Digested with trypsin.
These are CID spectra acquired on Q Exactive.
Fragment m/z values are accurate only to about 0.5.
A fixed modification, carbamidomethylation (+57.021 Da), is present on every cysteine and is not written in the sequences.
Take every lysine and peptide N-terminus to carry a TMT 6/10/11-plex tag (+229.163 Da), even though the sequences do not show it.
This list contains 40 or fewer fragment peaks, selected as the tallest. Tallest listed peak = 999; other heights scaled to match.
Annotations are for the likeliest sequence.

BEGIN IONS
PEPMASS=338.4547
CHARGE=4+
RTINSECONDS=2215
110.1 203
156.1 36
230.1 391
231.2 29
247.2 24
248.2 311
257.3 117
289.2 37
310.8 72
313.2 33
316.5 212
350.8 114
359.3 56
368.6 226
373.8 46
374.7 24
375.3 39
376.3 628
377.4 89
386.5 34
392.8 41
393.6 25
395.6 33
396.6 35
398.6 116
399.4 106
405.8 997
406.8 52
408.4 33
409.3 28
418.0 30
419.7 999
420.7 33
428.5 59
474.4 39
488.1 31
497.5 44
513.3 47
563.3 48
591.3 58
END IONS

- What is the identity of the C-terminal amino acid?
  Lysine, K.

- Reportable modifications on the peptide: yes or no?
  No modifications to list.

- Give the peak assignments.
  y1 +K at 376.3; y1-NH3 at 359.3; b4-H2O^2 at 316.5; a1 at 289.2; y2^2 or b3^2 at 257.3; y5^2 or b6^2 at 419.7; Imm-H at 110.1; y1+i at 377.4

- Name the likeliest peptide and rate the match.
  SPVHSTHK (very likely, 90%)

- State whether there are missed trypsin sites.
  Zero.